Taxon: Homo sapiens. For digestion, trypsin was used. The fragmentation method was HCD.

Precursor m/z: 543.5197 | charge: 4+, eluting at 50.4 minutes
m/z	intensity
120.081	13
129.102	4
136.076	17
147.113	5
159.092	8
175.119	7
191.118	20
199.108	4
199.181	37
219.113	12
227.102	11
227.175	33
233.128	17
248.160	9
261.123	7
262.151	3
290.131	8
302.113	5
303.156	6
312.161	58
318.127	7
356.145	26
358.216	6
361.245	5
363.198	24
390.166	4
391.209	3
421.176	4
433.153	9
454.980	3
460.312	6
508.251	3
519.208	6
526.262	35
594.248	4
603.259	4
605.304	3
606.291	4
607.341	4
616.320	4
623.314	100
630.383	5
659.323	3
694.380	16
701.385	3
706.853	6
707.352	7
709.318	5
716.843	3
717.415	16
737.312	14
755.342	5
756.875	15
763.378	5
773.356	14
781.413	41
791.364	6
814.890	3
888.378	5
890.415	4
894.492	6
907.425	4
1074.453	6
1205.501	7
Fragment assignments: y_1 +R (175.119); y_2 +S (262.151); y_3 +T (363.198); y_4 +Y (526.262); y_5 +P (623.314); y_5(2+) (312.161); y_13(2+) (756.875); y_15(2+) +WD (907.425); b_2 +LI (227.175); b_3 +M (358.216); b_5 +WD (659.323); y_4-H2O (508.251); y_5-H2O (605.304); y_5-NH3 (606.291); y_5-H2O(2+) (303.156); b_14-NH3(2+) (814.890); a_2 (199.181); internal PY-CO (233.128); internal PY (261.123); internal MW-CO (290.131); internal WD (302.113); internal MW (318.127); internal MWD (433.153); Y immonium (136.076); W immonium (159.092)
What it could be:
1) LIMWDPDRYGTTVPYTSR, 90%
Chemical formula: C98H147N25O29S | Residues whose order the peaks leave open: W4-D5, P6-V13